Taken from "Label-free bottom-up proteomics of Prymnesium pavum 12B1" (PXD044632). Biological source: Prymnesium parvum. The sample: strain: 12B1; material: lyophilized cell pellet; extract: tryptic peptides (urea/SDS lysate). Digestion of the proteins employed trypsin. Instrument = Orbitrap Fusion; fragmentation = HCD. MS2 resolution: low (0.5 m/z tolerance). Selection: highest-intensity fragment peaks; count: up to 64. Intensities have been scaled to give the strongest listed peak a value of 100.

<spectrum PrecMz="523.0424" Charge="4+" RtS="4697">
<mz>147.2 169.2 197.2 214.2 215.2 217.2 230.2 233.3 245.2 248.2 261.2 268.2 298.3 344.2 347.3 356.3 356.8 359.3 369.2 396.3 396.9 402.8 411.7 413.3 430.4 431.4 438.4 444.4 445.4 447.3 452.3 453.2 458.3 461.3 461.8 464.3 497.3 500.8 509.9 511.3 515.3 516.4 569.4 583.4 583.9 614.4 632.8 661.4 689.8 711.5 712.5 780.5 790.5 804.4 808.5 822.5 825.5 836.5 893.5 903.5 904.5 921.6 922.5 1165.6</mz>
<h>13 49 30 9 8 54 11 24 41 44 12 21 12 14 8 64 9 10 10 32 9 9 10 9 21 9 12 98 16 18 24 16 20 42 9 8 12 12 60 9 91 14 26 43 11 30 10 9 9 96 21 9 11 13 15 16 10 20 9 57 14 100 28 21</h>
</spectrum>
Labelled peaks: y1 +K (147.2) | y2 +T (248.2) | y3 +V (347.3) | y4 +P (444.4) | y5 +A (515.3) | y6 +V (614.4) | y7 +P (711.5) | y8 +N (825.5) | y8²⁺ (413.3) | b2 +IF (261.2) | b4 +LH (511.3) | b7 +HSS (822.5) | b7²⁺ (411.7) | b8²⁺ +V (461.3) | b9²⁺ +P (509.9) | b10 +F (1165.6) | b10²⁺ (583.4) | b11²⁺ +V (632.8) | b12²⁺ +N (689.8) | y5-H2O (497.3) | y8-NH3 (808.5) | b7-H2O (804.4) | b8-H2O (903.5) | b9-H2O²⁺ (500.8) | a2 (233.3) | a8 (893.5) | b3-H2O or y7²⁺ (356.3) | b8 or b17²⁺ (921.6) | y4 iso1 (445.4) | y5 iso1 (516.4) | y7 iso1 (712.5) | b8-H2O iso1 (904.5)
Candidates:
  IFLHHSSVPFVNPVAPVTK (secure)
Calculated monoisotopic mass: 2088.1520 Da
Share of listed intensity explained: 63%
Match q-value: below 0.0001
Precursor neutral mass: 2088.140 Da
Order not fixed by the main ion series: I1-F2, L3-H4, H5-S7